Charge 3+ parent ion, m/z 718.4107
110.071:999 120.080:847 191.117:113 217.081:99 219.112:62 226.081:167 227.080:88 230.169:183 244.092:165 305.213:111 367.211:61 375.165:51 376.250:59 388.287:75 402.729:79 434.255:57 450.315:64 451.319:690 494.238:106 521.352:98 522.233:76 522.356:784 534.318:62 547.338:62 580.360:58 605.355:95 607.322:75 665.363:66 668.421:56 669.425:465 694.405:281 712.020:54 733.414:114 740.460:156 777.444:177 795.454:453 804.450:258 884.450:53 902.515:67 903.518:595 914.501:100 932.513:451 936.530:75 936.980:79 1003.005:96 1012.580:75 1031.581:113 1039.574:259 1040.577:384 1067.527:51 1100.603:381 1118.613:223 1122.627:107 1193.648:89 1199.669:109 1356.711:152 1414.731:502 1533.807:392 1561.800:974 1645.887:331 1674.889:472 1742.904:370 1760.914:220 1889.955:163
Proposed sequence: (tmtpro)-ELFTHVSVLENEK(tmtpro) (confidence 99%)
Modifications: a TMTpro tag on the N-terminus and a TMTpro tag on K13; Mass error: +3.6 ppm; Matched intensity: 37%; Cleavages seen: 10 of 12; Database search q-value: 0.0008; Measured neutral mass: 2152.210 Da
Interpreted peaks: y1+ 451.319 | y2+ 580.360 | y5+ 936.530 | y7+ 1122.627 | b1+ 434.255 | b2+ 547.338 | b3+ 694.405 | b4+ 795.454 | b5+ 932.513 | b6+ 1031.581 | b7+ 1118.613 | b4-H2O+ 777.444 | b5-H2O+ 914.501 | b7-H2O+ 1100.603 | b8-H2O+ 1199.669 | immonium H 110.071 | immonium F 120.080 | tag ion 305.213

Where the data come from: The digestion used trypsin. The instrument in this experiment was Orbitrap Exploris 480. The peak lists were processed by MaxQuant, which moves fragments of known charge to their 1+ m/z.